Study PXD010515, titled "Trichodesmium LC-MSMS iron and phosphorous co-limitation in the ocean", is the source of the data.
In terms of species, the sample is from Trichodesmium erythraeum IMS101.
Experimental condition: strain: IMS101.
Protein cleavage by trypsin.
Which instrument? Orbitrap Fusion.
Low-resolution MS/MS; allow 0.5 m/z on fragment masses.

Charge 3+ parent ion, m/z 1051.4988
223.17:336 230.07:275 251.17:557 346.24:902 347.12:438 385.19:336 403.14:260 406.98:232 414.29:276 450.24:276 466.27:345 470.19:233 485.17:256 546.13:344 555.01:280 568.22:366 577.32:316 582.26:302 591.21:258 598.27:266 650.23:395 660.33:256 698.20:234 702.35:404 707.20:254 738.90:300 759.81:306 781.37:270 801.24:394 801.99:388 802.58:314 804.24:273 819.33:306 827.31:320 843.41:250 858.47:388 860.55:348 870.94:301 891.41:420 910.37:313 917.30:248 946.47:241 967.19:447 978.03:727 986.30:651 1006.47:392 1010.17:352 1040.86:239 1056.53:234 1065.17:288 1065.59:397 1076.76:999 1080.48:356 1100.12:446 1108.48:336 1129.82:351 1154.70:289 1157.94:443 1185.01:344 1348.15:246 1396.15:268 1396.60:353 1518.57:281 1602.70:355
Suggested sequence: HIIPAFDDLGMEVIGTGYEFGHGDDYKR
Chance of being right: 60%
Interpreted peaks: a2 at 223.17, b2 at 251.17, b3-H2O at 346.24, y3 at 466.27, y14++ at 801.24, b8-H2O at 891.41